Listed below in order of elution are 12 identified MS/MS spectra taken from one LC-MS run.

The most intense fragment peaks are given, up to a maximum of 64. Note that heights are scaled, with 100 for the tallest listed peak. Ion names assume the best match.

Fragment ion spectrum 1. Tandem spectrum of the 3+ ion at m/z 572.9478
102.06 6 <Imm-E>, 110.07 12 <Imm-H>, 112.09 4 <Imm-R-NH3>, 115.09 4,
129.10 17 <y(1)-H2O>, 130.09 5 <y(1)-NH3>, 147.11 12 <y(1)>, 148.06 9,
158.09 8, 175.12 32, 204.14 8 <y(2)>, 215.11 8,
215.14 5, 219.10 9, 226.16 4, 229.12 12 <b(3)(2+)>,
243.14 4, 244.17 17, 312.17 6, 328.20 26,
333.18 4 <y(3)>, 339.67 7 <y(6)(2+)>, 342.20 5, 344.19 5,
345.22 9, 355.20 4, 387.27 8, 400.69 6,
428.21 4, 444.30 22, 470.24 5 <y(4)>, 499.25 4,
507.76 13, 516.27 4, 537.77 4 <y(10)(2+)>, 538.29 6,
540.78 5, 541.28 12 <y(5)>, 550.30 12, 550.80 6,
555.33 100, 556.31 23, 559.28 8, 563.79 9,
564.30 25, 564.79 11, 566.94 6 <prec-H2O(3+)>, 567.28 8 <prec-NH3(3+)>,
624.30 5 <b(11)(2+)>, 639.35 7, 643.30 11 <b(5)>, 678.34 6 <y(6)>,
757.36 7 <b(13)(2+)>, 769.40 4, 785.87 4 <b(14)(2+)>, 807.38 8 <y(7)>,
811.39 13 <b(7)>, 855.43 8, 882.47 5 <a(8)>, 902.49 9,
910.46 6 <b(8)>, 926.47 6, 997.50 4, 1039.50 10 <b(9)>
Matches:
- NWRGEPAVEHAHEGK (firm, 99%)
Error: +5.1 ppm
Share of listed intensity explained: 30%
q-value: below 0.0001
Protein: Nitrogen fixation protein NifU (DVU_0665, Q72EB3)

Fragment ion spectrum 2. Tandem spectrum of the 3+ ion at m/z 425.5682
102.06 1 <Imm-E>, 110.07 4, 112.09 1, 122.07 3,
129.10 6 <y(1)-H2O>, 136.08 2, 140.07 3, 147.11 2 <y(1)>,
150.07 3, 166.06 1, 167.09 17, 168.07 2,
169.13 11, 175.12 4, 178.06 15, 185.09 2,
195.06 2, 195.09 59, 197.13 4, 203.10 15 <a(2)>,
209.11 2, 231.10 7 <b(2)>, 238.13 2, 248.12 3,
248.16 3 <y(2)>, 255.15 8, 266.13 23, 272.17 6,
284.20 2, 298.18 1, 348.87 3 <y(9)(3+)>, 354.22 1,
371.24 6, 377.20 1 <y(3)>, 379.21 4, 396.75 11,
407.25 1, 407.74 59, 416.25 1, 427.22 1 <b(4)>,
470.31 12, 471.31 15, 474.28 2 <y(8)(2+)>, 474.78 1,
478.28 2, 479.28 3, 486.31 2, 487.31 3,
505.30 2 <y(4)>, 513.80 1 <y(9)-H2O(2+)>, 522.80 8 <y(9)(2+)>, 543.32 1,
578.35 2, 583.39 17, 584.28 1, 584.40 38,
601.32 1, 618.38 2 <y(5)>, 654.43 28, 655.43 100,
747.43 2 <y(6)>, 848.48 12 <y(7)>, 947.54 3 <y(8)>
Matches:
- TEPVTELKETK (good, 90%)
Error: +4.9 ppm
Share of listed intensity explained: 12%
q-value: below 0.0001
Protein: CDC48 cell division cycle protein family member (MMP0176, Q6M0U2)
Apparently also in the isolation window: GHALVVPR/2 at m/z 424.76, with 175.12 [y(1)] | 195.09 [b(2)] | 266.13 [b(3)] | 272.17 [y(2)] | 371.24 [y(3)] | 379.21 [b(4)] | 470.31 [y(4)] | 478.28 [b(5)] | 583.39 [y(5)] | 654.43 [y(6)]

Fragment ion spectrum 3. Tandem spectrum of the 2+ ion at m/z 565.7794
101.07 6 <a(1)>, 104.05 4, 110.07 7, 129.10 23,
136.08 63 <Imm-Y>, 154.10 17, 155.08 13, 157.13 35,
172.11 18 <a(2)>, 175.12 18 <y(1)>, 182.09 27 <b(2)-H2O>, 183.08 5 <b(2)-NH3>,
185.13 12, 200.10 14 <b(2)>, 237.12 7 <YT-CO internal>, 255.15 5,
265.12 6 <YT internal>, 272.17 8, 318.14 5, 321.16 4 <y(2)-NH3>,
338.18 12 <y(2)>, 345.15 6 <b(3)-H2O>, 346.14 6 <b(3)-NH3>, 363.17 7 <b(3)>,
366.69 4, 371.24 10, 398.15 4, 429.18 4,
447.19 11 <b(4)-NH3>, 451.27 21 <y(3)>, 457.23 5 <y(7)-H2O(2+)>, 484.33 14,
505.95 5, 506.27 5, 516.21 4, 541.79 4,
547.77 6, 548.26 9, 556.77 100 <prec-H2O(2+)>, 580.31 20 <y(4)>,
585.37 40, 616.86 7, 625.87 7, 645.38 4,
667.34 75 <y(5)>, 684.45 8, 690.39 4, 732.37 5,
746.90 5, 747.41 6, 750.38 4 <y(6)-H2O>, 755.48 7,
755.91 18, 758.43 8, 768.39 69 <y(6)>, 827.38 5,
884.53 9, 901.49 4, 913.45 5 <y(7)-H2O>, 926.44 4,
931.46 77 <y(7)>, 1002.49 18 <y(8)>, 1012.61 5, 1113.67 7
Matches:
- QAYTSELYR (firm, 99%)
Error: +3.4 ppm
Share of listed intensity explained: 63%
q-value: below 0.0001
Protein: Aldehyde:ferredoxin oxidoreductase, tungsten-containing, putative (DVU_0687, Q72E91)

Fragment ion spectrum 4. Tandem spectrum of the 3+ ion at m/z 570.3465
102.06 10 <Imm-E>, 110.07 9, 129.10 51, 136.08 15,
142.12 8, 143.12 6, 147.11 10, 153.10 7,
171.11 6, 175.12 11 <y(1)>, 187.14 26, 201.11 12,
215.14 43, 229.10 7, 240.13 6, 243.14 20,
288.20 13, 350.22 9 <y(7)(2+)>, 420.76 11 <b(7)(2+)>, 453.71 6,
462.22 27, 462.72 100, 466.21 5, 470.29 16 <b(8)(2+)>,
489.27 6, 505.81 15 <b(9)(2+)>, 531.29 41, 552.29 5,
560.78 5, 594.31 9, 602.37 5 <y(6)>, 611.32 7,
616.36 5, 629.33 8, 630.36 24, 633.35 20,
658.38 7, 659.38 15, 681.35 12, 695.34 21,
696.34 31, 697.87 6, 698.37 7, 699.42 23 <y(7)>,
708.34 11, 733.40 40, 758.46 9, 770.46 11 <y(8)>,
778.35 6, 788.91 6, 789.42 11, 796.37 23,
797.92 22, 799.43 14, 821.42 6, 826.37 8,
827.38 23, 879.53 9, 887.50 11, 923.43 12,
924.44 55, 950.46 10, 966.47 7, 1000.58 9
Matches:
- RRVESVLVAPTAGVVR (good, 90%)
Error: +4.0 ppm
Share of listed intensity explained: 11%
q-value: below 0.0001
Protein: Uncharacterized protein (DVU_0125, Q72FT8)
Apparently also in the isolation window: LEAEHQIEKVGGELR/3 at m/z 569.98, with 243.14 [b(2)] | 288.20 [y(2)] | 531.29 [y(5)] | 630.36 [y(6)] | 708.34 [b(6)] | 758.46 [y(7)] | 821.42 [b(7)] | 887.50 [y(8)] | 950.46 [b(8)] | 1000.58 [y(9)]

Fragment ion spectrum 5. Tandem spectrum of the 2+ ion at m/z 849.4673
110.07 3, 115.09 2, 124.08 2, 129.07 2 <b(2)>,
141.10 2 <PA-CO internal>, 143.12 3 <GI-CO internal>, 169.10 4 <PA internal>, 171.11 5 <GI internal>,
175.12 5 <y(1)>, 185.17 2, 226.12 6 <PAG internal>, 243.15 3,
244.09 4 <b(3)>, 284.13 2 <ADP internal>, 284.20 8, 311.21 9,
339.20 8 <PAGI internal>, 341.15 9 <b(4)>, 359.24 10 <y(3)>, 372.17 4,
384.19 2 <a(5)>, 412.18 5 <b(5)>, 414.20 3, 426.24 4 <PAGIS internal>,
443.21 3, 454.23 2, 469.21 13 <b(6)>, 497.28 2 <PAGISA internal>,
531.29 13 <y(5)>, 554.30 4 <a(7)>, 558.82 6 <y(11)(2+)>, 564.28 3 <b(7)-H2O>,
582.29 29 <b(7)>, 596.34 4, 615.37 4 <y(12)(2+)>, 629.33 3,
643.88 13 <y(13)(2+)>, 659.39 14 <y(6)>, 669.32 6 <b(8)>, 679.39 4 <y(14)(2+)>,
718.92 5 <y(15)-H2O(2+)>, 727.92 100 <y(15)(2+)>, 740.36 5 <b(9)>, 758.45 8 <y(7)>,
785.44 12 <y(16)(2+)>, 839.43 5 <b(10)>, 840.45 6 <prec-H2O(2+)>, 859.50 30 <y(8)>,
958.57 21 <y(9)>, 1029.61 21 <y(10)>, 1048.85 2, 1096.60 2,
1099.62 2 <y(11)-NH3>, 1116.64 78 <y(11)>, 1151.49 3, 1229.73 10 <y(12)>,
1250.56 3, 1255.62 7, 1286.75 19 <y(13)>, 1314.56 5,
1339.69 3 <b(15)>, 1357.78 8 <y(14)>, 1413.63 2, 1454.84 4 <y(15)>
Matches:
- GADPAGISAVTVKGDIAR (firm, 99%)
Error: +5.4 ppm
Share of listed intensity explained: 88%
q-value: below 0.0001
Protein: A-type ATP synthase subunit A (atpA, Q6LYE7)

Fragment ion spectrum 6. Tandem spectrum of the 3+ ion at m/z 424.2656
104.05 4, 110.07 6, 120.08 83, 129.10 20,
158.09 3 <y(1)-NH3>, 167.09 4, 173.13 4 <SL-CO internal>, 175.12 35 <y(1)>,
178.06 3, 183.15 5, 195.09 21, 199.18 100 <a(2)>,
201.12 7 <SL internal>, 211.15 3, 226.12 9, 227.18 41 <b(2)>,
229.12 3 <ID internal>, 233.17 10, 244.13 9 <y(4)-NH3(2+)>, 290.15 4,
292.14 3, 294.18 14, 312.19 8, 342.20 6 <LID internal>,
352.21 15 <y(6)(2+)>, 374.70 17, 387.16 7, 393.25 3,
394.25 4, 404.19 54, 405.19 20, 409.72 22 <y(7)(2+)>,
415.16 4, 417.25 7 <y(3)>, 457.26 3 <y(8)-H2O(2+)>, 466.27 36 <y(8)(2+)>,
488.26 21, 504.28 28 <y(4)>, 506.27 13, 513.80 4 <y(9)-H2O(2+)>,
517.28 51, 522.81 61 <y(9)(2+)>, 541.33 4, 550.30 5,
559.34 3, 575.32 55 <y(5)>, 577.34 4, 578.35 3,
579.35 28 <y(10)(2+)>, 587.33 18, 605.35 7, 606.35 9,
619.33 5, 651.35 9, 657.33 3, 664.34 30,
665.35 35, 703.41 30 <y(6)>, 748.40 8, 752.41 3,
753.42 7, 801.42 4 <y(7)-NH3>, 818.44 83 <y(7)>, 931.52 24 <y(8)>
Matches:
- ILLIDKASLER (firm, 99%)
Error: +7.3 ppm
Share of listed intensity explained: 53%
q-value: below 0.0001
Protein: Adenylyl-sulphate reductase, alpha subunit (aprA, Q72DT2)
Apparently also in the isolation window: GHPLTVFLNDR/3 at m/z 423.57, with 195.09 [b(2)] | 290.15 [y(2)] | 292.14 [b(3)] | 404.19 [y(3)] | 506.27 [b(5)] | 517.28 [y(4)] | 605.35 [b(6)] | 664.34 [y(5)] | 752.41 [b(7)]

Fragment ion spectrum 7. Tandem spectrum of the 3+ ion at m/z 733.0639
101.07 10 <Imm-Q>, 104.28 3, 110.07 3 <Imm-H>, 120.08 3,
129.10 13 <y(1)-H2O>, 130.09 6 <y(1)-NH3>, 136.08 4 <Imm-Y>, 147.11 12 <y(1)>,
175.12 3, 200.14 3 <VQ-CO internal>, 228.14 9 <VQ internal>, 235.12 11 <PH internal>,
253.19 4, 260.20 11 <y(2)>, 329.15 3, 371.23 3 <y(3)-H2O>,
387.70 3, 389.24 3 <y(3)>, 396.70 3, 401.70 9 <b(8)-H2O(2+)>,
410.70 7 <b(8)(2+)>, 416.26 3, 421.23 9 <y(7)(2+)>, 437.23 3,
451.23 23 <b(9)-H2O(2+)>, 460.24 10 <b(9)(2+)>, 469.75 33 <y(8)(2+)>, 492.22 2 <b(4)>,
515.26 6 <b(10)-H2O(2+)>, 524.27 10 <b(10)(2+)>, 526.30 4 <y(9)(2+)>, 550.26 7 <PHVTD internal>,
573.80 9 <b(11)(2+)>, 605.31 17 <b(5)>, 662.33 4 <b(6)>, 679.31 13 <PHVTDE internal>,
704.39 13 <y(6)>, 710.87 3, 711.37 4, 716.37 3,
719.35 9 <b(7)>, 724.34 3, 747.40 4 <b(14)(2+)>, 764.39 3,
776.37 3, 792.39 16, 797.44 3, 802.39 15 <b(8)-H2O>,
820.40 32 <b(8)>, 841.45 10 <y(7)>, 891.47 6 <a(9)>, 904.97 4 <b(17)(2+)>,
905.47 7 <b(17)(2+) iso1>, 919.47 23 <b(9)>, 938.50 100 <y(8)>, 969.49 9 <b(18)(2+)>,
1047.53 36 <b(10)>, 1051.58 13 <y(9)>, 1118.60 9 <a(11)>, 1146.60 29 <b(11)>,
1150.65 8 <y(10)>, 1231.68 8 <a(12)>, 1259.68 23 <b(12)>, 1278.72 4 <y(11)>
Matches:
- RGDYLGGTVQVIPHVTDEIK (firm, 99%)
Error: +7.3 ppm
Share of listed intensity explained: 90%
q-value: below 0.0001
Protein: CTP synthase (pyrG, Q72BL2)

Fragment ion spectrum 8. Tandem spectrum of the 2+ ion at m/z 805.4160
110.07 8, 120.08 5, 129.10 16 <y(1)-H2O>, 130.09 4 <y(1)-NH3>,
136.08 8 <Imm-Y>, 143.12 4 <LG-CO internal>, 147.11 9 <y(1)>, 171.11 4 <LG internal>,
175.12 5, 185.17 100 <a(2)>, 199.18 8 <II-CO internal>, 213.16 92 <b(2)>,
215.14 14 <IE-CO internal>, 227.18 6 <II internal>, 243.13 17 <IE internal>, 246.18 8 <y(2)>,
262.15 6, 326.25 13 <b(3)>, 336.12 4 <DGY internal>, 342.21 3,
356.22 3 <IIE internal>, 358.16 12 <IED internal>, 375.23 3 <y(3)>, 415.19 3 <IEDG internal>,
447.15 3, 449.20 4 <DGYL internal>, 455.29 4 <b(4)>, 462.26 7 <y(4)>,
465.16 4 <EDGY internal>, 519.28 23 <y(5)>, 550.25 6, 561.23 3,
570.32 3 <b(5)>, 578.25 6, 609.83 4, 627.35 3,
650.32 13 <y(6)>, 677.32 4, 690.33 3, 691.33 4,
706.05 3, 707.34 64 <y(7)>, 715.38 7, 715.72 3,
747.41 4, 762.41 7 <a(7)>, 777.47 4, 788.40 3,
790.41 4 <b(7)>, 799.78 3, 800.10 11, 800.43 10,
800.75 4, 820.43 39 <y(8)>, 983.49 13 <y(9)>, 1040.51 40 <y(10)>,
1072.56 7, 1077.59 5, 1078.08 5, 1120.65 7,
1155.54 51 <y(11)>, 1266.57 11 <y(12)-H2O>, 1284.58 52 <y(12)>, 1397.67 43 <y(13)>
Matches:
- VIIEDGYLGMGSEVK (firm, 99%)
Error: +6.5 ppm
Share of listed intensity explained: 84%
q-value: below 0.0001
Protein: Aminotransferase, DegT/DnrJ/EryC1/StrS family (DVU_0075, Q72FY8)

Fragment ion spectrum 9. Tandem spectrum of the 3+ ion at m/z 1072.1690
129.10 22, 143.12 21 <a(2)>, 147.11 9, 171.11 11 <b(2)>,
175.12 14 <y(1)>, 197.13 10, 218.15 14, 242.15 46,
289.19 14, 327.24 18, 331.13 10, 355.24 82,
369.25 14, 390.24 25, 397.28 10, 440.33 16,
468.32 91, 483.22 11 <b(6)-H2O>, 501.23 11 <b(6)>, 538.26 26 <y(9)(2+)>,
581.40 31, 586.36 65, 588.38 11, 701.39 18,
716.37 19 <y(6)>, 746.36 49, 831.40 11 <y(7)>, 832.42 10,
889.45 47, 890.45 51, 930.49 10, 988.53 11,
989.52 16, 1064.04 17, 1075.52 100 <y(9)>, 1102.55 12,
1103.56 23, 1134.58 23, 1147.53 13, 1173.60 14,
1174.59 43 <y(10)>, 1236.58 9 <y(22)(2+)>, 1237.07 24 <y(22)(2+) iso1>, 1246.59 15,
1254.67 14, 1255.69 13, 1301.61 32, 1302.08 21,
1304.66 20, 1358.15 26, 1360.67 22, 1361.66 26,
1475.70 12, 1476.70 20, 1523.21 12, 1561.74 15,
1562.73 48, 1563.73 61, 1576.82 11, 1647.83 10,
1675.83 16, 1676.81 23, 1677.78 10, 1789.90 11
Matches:
- GLSGGEIESETDIQHDDSGIVPFDLANQDR (good, 90%)
Error: +4.8 ppm
Share of listed intensity explained: 20%
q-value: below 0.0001
Protein: Flagellar motor switch protein FliM (fliM, Q72DL9)
Apparently also in the isolation window: AAVILISDGEANVGMDPVTAAK/2 at m/z 1071.56, with 147.11 [y(1)] | 218.15 [y(2)] | 242.15 [b(3)] | 289.19 [y(3)] | 355.24 [b(4)] | 390.24 [y(4)] | 468.32 [b(5)] | 581.40 [b(6)] | 586.36 [y(6)] | 701.39 [y(7)] | 889.45 [y(9)] | 1102.55 [y(11)] | 1173.60 [y(12)]

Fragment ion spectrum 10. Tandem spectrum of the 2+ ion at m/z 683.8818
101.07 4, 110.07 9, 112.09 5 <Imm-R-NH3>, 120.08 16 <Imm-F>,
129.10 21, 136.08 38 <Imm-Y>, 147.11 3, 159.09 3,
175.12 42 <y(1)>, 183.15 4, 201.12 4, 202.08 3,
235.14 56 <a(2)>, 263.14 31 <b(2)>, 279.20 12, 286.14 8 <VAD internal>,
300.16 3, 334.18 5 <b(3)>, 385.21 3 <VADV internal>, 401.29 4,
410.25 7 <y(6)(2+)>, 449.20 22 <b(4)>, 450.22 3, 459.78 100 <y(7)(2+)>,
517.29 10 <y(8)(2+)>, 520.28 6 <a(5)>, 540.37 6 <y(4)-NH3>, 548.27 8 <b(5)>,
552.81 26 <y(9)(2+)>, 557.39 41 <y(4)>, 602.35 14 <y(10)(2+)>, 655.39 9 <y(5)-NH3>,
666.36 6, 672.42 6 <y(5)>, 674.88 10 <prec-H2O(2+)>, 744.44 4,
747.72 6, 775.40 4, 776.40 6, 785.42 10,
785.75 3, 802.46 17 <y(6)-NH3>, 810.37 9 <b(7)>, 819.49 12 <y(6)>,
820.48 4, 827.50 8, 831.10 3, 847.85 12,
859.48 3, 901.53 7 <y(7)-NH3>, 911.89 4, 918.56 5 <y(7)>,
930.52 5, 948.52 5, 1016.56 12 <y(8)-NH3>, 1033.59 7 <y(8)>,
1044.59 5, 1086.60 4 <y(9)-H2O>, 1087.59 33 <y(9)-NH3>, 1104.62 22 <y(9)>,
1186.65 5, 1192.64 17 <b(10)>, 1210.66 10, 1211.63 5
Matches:
- YVADVFDILRR (firm, 99%)
Error: +6.3 ppm
Share of listed intensity explained: 77%
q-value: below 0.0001
Protein: Glu/Leu/Phe/Val dehydrogenase family protein (DVU_0964, Q72DG5)

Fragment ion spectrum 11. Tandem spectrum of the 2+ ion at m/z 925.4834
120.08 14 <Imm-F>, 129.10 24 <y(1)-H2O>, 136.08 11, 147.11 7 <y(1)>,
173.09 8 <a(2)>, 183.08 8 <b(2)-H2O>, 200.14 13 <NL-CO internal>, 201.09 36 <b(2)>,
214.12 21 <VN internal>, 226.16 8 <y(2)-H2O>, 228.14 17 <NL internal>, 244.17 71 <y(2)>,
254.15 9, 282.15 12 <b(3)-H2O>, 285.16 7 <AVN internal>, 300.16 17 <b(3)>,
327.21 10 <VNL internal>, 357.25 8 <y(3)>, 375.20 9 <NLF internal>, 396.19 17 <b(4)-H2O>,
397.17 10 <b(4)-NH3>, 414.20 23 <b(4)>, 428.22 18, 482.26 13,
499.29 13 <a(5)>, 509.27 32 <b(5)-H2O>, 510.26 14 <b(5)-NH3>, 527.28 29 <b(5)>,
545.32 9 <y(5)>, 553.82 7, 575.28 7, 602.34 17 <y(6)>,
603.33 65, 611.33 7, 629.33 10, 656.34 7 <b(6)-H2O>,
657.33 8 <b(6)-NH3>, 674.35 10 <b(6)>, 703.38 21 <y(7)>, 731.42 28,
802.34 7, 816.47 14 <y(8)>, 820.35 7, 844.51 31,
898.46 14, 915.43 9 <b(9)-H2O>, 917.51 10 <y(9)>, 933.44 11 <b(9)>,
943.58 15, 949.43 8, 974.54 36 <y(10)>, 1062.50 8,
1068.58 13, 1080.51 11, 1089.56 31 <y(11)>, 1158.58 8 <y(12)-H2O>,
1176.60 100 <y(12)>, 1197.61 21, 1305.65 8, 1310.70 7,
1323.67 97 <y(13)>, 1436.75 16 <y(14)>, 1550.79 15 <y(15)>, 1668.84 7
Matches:
- EAVNLFSDGTLTGGMIPK (firm, 99%)
Error: +12.5 ppm
Share of listed intensity explained: 72%
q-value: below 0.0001
Protein: Acetylglutamate kinase (argB, Q72C18)
Apparently also in the isolation window: GEEVDRIVGLELGADDYVIKPFSPR/3 at m/z 925.49, with 603.33 [y(5)] | 731.42 [y(6)] | 844.51 [y(7)] | 898.46 [b(8)] | 943.58 [y(8)] | 1068.58 [b(10)] | 1197.61 [b(11)] | 1310.70 [b(12)]

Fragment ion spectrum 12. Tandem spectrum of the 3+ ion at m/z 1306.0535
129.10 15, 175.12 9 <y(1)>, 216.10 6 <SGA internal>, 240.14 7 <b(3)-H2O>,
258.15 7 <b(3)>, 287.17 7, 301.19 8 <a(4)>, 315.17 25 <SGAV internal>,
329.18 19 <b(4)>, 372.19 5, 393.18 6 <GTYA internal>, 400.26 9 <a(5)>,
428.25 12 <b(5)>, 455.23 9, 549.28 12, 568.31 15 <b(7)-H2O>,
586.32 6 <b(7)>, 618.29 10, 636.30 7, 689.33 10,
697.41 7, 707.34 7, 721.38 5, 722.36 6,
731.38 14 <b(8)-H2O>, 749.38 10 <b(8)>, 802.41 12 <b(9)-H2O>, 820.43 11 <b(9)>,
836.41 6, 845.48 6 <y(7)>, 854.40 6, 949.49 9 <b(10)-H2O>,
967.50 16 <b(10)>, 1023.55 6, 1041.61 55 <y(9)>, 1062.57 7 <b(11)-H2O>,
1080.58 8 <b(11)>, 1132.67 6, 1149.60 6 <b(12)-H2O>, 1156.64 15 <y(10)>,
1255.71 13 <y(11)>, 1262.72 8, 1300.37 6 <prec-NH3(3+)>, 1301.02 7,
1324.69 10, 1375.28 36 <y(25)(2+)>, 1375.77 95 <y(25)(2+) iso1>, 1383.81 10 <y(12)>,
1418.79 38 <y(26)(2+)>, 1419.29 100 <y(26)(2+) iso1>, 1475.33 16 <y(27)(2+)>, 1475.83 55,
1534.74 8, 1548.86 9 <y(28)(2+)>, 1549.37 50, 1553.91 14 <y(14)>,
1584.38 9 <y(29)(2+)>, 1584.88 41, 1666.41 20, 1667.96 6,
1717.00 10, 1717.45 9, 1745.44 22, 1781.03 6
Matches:
- ISGAVGTYAFLSPEMEAIALDLIGLKVDPVSTQIIQR (good, 90%)
Error: +8.2 ppm
Share of listed intensity explained: 63%
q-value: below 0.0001
Protein: Adenylosuccinate lyase (purB, Q727B3)

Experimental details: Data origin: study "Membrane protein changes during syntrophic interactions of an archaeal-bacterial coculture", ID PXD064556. Species listed for the study: Nitratidesulfovibrio vulgaris str. Hildenborough and Methanococcus maripaludis S2. The sample: material: whole cells; medium: CCMA medium, anaerobic, 37 °C; time: stationary phase. Digest: trypsin. MS2 spectra: HCD, acquired on Orbitrap Exploris 480.